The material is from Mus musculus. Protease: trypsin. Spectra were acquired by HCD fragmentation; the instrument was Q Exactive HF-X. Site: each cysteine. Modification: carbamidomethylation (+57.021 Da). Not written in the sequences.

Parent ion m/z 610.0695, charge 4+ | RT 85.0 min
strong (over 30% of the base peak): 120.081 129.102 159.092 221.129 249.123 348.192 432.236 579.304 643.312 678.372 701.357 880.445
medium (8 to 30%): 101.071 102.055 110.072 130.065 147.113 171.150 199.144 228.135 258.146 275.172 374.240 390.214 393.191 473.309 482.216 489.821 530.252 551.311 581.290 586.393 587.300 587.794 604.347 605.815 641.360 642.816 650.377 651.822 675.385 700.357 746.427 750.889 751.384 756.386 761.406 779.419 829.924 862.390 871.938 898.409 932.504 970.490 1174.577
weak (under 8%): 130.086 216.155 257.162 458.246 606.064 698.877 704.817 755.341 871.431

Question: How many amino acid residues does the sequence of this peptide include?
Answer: Number of residues: 21.

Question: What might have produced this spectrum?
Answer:
#1 RGFAFVTFDDHDTVDKIVVQK - 99%

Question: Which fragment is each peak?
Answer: y1 147.113; y2 275.172; y3 374.240; y4 473.309; y5 586.393; y11 2+ 641.360; y12 2+ 698.877; y13 2+ 756.386; y14 2+ 829.924; y15 2+ 880.445; y15 3+ 587.300; b4 432.236; b5 579.304; b6 678.372; b7 779.419; b7 2+ 390.214; b12 2+ 704.817; b13 2+ 755.341; b15 2+ 862.390; y1-H2O 129.102; y1-NH3 130.086; y2-H2O 257.162; y2-NH3 258.146; y15-NH3 2+ 871.938; b7-H2O 761.406; a5 551.311; a6 650.377; precursor-NH3 4+ 605.815; internal VV-CO 171.150; internal VV 199.144; internal TF-CO 221.129; internal VQ 228.135; internal TF 249.123; internal FVT 348.192; imm(Q) 101.071; imm(H) 110.072; imm(F) 120.081; precursor-NH3 4+ isotope 606.064

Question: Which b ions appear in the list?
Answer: b4, b5, b6, b7, b12, b13 and b15.

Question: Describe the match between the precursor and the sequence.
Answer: The mass error is +2.1 ppm, as the calculated m/z is 610.0682.

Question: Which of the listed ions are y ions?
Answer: y1, y2, y3, y4, y5, y11, y12, y13, y14 and y15.

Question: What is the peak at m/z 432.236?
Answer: m/z 432.236 is assigned as b4, that is, the first 4 residues (RGFA), charge 1+.